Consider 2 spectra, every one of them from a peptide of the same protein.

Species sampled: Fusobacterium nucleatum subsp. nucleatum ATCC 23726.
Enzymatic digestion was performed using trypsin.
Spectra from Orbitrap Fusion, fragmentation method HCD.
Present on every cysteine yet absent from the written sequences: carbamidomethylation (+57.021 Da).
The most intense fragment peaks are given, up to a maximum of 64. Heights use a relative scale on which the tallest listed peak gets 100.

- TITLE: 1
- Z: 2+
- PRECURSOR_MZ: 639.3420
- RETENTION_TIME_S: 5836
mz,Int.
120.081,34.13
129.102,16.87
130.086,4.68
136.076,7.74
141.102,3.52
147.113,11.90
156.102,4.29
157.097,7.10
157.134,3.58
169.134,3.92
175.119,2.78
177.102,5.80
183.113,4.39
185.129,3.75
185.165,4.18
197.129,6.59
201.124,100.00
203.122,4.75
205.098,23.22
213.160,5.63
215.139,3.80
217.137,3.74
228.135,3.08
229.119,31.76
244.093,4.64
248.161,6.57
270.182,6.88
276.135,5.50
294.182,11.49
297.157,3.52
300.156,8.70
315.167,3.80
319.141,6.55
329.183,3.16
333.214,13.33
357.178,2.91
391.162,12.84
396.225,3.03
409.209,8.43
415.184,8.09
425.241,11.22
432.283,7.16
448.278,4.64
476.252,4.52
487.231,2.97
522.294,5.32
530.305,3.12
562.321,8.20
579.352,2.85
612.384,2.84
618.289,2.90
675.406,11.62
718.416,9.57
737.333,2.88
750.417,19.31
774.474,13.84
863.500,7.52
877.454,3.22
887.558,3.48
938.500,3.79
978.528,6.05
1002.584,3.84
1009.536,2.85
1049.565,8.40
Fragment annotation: 201.124: a2 | 120.081: immonium F | 229.119: b2 | 750.417: y7 | 129.102: y1-H2O | 333.214: y3 | 147.113: y1 | 300.156: b3 | 1049.565: y10 | 562.321: y5-NH3 | 415.184: b4 | 863.500: y8 | 432.283: y4 | 319.141: GNF internal | 978.528: y9 | 130.086: y1-NH3 | 185.129: IA internal | 157.134: IA-CO internal | 357.178: ADIG internal | 579.352: y5
Best match: DIADIGNFVSVK - secure, 99%
Likely also present: FGADIVINSLTK/2 at m/z 639.36, with 205.098: b2 | 248.161: y2 | 276.135: b3 | 391.162: b4 | 448.278: y4 | 675.406: y6 | 774.474: y7 | 887.558: y8 | 1002.584: y9

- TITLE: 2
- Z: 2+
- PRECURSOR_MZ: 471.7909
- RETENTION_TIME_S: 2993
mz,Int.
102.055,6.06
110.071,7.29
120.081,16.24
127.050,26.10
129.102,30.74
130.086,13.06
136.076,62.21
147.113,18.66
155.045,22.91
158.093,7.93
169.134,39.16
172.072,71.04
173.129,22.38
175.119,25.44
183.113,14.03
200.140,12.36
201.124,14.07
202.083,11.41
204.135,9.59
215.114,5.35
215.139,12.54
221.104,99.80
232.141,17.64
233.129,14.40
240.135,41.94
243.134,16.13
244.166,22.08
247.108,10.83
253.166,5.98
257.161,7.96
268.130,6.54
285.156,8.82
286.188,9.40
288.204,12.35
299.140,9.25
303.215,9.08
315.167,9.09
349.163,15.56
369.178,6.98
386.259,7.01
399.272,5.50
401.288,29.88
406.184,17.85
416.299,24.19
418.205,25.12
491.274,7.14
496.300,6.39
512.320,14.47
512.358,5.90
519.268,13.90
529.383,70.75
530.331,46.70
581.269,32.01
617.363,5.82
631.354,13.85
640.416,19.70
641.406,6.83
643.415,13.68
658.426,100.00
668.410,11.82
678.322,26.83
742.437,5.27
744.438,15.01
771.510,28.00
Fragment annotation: 658.426: y5 | 172.072: b2 | 529.383: y4 | 129.102: y1-H2O | 771.510: y6 | 416.299: y3 | 155.045: b2-NH3 | 640.416: y5-H2O | 147.113: y1 | 512.320: ELLR internal | 130.086: y1-NH3 | 286.188: y2-NH3 | 303.215: y2 | 285.156: b3 | 257.161: a3 | 386.259: y6++ | 268.130: b3-NH3 | 102.055: immonium E | 512.358: y4-NH3 | 399.272: y3-NH3
Best match: GNIELLRK - secure, 99%

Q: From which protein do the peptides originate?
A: Carbamoyl phosphate synthase large chain (carB, Q8RG86).

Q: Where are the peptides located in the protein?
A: GNIELLRK (477-484), DIADIGNFVSVK (873-884).

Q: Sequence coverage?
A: Coverage: 20 of 1058 residues, 2%.